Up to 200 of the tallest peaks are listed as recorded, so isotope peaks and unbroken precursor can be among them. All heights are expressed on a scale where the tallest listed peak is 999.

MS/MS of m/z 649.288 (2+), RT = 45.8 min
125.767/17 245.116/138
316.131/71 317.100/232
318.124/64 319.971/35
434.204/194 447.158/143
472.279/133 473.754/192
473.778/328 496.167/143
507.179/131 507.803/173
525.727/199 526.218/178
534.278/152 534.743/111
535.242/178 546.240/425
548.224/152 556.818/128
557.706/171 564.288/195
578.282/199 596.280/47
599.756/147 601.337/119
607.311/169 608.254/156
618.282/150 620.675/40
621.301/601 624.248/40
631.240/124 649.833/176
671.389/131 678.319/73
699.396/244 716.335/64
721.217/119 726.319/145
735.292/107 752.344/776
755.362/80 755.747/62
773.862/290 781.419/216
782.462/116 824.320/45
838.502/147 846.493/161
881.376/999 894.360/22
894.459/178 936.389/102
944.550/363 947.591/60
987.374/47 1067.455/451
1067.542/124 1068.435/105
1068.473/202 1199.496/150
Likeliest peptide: VMWEMGEPYR
Assignment confidence: very high, 99%
Share of listed intensity explained: 34% | Cleavages seen: 6 of 9 | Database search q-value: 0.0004 | Residues whose order the peaks leave open: E7-R10
Assignments: 881.38 is y7, 752.34 is y6, 621.30 is y5, 1067.46 is y8, 546.24 is b4, 525.73 is y8-NH3²⁺, 564.29 is y4, 599.76 is y9²⁺, 447.16 is int(EMGE)

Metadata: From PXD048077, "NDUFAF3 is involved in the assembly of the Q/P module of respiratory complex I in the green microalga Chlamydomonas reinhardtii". This one is from Chlamydomonas reinhardtii. Sample details: material: purified mitochondria; extract: immunoprecipitation eluate. The proteins underwent trypsin digestion. Acquisition was done on Q Exactive.